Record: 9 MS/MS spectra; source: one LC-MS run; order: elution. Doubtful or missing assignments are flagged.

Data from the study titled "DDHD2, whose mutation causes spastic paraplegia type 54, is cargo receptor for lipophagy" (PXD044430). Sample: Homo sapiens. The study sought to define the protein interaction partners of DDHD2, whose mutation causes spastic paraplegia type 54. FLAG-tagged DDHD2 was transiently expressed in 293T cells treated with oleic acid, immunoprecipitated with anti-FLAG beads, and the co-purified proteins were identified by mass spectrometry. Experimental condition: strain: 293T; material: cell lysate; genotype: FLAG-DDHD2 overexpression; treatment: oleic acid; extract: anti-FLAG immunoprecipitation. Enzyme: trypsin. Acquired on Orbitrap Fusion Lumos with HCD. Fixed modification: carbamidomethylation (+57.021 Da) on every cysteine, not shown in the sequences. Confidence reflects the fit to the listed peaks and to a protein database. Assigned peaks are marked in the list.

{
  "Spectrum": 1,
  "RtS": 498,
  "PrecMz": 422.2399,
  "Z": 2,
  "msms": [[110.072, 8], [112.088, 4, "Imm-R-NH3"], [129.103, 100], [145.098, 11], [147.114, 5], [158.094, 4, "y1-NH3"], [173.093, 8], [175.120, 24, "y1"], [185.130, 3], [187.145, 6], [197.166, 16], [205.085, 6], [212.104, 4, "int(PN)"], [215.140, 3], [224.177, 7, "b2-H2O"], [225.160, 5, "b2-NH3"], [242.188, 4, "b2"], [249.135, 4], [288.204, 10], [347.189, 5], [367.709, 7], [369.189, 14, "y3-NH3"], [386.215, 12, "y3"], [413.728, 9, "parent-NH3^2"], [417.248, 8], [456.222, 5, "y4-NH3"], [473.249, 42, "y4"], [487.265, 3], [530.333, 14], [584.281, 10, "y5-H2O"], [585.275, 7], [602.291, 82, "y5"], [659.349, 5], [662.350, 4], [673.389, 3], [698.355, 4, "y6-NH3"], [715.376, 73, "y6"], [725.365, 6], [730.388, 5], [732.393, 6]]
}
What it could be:
* KLESPNR	98%
Error: +5.0 ppm | Share of listed intensity explained: 55% | Backbone bonds with an ion: 5 of 6 | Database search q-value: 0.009 | Observed mass: 842.465 Da

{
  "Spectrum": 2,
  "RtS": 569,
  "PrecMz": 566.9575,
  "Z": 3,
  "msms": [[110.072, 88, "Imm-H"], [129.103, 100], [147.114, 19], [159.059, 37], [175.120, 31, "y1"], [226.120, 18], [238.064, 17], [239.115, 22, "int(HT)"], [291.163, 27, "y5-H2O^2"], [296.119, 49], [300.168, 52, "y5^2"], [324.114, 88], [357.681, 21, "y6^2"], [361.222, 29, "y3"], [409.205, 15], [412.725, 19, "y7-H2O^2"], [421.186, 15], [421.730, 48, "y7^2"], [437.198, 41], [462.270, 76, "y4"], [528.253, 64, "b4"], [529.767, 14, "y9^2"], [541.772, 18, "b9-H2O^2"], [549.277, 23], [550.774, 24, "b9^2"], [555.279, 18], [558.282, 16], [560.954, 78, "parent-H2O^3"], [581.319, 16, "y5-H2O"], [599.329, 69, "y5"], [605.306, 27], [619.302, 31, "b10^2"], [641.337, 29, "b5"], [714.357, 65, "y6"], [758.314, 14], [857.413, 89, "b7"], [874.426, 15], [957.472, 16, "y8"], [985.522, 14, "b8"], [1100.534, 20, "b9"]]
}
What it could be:
* NRQEITDKDHTVSR	99%
Error: +3.6 ppm | Share of listed intensity explained: 65% | Backbone bonds with an ion: 9 of 13 | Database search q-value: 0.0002 | Observed mass: 1697.851 Da

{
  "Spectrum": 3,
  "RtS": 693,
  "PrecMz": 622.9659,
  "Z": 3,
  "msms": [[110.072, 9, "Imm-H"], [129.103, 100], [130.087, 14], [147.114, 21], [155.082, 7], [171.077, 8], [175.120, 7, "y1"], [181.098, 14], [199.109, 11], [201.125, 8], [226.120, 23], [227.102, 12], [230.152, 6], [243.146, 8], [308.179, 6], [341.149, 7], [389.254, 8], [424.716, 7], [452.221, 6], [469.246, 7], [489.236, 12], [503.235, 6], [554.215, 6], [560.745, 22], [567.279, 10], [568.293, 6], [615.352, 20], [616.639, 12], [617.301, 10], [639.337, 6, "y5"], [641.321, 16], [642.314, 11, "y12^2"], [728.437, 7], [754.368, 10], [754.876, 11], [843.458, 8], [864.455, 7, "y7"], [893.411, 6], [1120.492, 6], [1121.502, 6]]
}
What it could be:
* ESPGAAATSSSGPQAQQHR	90%
Error: +7.6 ppm | Share of listed intensity explained: 8% | Backbone bonds with an ion: 4 of 18 | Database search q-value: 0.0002 | Observed mass: 1865.876 Da

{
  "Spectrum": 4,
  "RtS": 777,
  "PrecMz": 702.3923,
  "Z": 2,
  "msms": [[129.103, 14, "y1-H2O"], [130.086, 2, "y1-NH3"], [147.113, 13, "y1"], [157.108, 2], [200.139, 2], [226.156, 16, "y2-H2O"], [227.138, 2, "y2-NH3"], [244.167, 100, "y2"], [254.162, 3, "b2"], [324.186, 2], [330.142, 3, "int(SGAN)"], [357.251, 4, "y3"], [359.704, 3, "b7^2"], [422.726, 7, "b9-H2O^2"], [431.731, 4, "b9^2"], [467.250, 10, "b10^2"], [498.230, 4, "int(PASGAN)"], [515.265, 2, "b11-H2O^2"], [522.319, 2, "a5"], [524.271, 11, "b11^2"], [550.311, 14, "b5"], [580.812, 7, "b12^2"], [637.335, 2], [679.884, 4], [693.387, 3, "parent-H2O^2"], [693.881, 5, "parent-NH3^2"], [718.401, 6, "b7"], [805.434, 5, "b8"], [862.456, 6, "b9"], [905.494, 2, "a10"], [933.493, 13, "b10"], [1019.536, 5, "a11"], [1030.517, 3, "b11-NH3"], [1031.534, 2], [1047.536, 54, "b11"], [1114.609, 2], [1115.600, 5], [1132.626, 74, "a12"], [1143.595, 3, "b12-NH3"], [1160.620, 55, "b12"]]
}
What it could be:
* RPAPQPASGANIPK	99%
Error: +1.4 ppm | Share of listed intensity explained: 96% | Backbone bonds with an ion: 9 of 13 | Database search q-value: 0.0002 | Observed mass: 1402.770 Da

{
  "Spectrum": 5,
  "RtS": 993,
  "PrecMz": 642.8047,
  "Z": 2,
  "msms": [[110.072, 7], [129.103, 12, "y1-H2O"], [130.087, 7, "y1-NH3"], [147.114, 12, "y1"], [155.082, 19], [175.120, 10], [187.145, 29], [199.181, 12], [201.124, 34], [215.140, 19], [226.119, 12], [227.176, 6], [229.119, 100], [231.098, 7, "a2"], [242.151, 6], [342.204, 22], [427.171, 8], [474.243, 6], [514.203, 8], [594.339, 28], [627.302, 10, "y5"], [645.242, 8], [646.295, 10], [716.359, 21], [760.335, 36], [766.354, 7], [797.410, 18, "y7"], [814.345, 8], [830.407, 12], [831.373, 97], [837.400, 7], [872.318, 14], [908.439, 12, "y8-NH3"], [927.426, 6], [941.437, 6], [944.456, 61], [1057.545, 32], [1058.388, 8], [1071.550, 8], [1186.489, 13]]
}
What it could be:
* EETQGITDTYK	90%
Error: +5.2 ppm | Share of listed intensity explained: 10% | Backbone bonds with an ion: 3 of 10 | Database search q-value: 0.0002 | Observed mass: 1283.595 Da

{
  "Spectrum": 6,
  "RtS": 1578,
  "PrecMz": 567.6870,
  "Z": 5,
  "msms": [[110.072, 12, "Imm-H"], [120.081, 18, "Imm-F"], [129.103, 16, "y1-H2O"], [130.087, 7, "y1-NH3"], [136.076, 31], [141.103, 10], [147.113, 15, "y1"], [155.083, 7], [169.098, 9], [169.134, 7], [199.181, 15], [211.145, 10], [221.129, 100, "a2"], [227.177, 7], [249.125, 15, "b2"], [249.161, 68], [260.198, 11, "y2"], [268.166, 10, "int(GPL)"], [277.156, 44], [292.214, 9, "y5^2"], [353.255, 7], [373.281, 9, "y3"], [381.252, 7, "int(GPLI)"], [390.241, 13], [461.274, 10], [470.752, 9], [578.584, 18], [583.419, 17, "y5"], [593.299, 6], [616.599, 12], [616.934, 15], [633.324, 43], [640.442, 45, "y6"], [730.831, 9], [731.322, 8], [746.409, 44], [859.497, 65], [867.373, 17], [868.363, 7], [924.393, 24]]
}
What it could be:
* TFPACDGSHNKHNELTGDNVGPLILK	60%
Observed mass: 2833.399 Da

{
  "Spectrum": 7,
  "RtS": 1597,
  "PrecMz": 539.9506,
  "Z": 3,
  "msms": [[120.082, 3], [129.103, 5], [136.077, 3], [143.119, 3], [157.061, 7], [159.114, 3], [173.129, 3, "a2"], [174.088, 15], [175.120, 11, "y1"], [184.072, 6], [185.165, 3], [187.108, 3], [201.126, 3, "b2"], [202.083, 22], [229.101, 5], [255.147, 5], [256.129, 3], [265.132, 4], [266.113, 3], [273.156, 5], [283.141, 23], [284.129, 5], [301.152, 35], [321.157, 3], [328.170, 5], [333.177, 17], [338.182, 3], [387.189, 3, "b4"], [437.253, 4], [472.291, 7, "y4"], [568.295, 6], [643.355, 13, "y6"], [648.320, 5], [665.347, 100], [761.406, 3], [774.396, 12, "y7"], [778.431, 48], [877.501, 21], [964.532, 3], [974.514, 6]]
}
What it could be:
* VTADVTSAVMGNPVTR	90%
Error: +6.6 ppm | Share of listed intensity explained: 12% | Backbone bonds with an ion: 6 of 15 | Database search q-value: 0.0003 | Observed mass: 1616.830 Da
Probable second peptide in the scan: NSVLPMVYR [z=2] - 202.083 (b2); 301.152 (b3); 338.182 (y2); 437.253 (y3); 568.295 (y4); 665.347 (y5); 778.431 (y6); 877.501 (y7); 964.532 (y8)

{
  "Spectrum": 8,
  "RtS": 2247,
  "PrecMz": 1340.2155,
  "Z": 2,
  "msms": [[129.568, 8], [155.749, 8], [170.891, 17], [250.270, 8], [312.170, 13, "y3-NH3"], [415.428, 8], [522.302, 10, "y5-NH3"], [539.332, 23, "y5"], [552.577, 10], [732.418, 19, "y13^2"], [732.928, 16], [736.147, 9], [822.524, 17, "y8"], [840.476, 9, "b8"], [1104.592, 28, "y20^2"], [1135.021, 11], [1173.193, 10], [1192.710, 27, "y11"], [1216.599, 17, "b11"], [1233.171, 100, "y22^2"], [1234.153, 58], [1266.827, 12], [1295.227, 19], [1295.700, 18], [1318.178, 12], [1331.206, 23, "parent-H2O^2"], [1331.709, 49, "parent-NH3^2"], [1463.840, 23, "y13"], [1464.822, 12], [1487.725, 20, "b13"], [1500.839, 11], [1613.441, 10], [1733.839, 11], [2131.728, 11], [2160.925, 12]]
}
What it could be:
* VDKEALALCTDRDLQEIGIPLGPR	90%
Error: +3.8 ppm | Share of listed intensity explained: 57% | Backbone bonds with an ion: 7 of 23 | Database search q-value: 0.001 | Observed mass: 2678.416 Da

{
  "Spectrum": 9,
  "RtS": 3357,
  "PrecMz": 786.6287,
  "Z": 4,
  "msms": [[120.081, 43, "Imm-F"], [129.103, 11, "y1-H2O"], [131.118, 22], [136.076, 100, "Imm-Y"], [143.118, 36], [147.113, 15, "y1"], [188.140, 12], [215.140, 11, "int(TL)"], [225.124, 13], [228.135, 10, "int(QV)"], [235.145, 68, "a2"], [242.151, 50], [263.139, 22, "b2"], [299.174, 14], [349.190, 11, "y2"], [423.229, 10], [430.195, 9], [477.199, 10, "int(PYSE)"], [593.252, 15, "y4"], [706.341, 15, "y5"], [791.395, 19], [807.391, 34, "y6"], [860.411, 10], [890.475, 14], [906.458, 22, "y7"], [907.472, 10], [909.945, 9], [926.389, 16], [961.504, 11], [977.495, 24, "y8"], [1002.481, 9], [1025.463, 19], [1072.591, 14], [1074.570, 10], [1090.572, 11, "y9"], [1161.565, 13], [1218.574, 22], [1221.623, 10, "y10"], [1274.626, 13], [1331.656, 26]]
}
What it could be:
* YVPYSESFSQVLEETYMLAVTLDEW(ox)K	90%
Error: +3.9 ppm | Share of listed intensity explained: 53% | Backbone bonds with an ion: 10 of 25 | Observed mass: 3142.486 Da